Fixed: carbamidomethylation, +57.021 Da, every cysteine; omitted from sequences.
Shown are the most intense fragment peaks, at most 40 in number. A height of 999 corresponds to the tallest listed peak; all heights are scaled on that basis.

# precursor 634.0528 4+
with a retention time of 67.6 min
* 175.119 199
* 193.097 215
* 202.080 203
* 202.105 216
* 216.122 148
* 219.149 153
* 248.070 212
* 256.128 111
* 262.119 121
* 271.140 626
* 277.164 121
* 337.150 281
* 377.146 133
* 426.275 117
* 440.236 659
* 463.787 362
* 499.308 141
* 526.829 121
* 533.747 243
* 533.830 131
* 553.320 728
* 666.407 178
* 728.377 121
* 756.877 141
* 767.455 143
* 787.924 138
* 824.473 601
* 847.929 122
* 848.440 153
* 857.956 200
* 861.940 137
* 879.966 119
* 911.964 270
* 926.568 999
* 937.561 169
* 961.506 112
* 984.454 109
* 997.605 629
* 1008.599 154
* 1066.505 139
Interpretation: SGGYSCVTM(ox)GGDHSLAIGTIIGHAR
How sure: 99%
PTMs: oxidation on M9; Monoisotopic mass: 2532.1849 Da; Error: -1.1 ppm; Intensity explained: 38%; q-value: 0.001
Fragment matches:
* 553.320 = y5
* 440.236 = y4
* 824.473 = y8
* 911.964 = y18++
* 202.080 = b3
* 175.119 = y1
* 666.407 = y6
* 937.561 = y9
* 1008.599 = y10
* 767.455 = y7
* 787.924 = y16++
* 277.164 = y5++
* 879.966 = y18-CH4SO++
* 961.506 = y19++

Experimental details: The sample analysed here came from Mus musculus. Sample conditions: strain: C57BL/6; material: jejunum enterocytes. The sample was digested using trypsin. Which fragmentation method? HCD.